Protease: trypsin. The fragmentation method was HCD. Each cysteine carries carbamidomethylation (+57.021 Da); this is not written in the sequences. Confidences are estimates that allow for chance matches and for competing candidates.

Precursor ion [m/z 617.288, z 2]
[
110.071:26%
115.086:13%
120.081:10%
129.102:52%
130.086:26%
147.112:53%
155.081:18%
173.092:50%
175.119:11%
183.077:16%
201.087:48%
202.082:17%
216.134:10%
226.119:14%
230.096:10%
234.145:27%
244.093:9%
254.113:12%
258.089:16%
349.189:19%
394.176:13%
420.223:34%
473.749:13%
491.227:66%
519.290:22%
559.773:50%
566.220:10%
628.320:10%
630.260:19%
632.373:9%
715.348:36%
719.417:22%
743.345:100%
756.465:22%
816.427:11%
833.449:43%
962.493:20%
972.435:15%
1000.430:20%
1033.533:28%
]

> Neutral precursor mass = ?
A neutral mass of 1232.561 Da follows from (m/z − 1.00728) × 2.

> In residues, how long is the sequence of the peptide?
A total of 10 residues.

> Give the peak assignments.
743.345,b6
491.227,y4
147.112,y1
129.102,y1-H2O
559.773,y9++
715.348,a6
234.145,y2
130.086,y1-NH3
1000.430,b8
630.260,b5
972.435,a8
394.176,y3
473.749,y7++
216.134,y2-H2O

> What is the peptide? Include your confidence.
DGDRWIPCSK
ID confidence: 99%
Alternatives: none in contention

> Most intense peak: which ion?
That peak, m/z 743.345, is b6: the first 6 residues (DGDRWI), charge 1+.

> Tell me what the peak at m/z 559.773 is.
The ion y9++ gives the peak at m/z 559.773; it corresponds to the last 9 residues (GDRWIPCSK), charge 2+.